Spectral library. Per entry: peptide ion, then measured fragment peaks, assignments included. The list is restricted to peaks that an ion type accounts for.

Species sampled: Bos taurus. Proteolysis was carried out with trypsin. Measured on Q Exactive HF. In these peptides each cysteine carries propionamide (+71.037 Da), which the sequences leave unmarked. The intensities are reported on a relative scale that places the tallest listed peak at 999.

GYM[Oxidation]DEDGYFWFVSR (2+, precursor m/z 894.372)
{136.075, 478}(Imm-Y) {175.119, 384}(y1) {193.097, 387}(a2) {221.092, 363}(b2)
{262.151, 832}(y2) {263.070, 442}(internal M[Oxidation]D) {304.129, 148}(b3-CH4SO) {361.219, 550}(y3)
{368.125, 265}(b3) {392.114, 145}(internal M[Oxidation]DE) {483.153, 120}(b4) {507.139, 142}(internal M[Oxidation]DED)
{508.287, 968}(y4) {548.197, 135}(b5-CH4SO) {694.365, 811}(y5) {841.435, 983}(y6)
{1004.498, 323}(y7) {1061.521, 999}(y8) {1176.548, 947}(y9) {1305.585, 407}(y10)
{1420.611, 783}(y11)
Certainty: almost certain

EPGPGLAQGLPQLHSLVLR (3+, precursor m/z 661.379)
{155.081, 123}(internal PG) {171.113, 86}(internal GL) {175.119, 245}(y1) {186.088, 63}(internal QG)
{199.108, 112}(a2) {200.104, 82}(internal AQ) {201.125, 64}(internal SL) {209.092, 101}(b2-H2O)
{212.103, 255}(internal GPG) {226.119, 233}(internal PQ) {227.102, 106}(b2) {257.124, 279}(internal AQG)
{288.202, 75}(y2) {299.172, 59}(internal QGL) {325.187, 89}(internal GPGL) {339.203, 102}(internal LPQ)
{362.727, 86}(y6++) {387.269, 59}(y3) {420.188, 664}(b5-H2O) {522.821, 61}(y9-H2O++)
{531.824, 999}(y9++) {533.272, 235}(b6-H2O) {567.005, 154}(y16+++) {587.386, 270}(y5)
{604.309, 106}(b7-H2O) {616.881, 110}(y11++) {618.364, 115}(y18+++) {671.899, 162}(y12-H2O++)
{672.391, 254}(y12-NH3++) {680.901, 93}(y12++) {716.423, 397}(y13++) {724.447, 349}(y6)
{772.967, 67}(y14++) {789.382, 89}(b9-H2O) {801.480, 78}(y15++) {837.529, 196}(y7)
{920.483, 71}(b10) {1062.642, 986}(y9) {1232.752, 125}(y11)
Certainty: almost certain

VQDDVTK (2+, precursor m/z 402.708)
{72.081, 999}(Imm-V) {74.060, 22}(Imm-T) {84.045, 96}(Imm-Q-NH3) {84.081, 52}(Imm-K-NH3)
{88.040, 21}(Imm-D) {101.071, 49}(Imm-Q) {129.102, 86}(y1-H2O) {130.086, 44}(y1-NH3)
{147.112, 90}(y1) {211.107, 53}(b2-NH3) {228.134, 64}(b2) {230.151, 17}(y2-H2O)
{248.160, 101}(y2) {330.128, 15}(internal DDV) {344.169, 31}(y6-H2O++) {347.229, 37}(y3)
{462.258, 29}(y4) {577.282, 111}(y5) {687.331, 17}(y6-H2O) {688.314, 61}(y6-NH3)
{705.341, 49}(y6)
Certainty: almost certain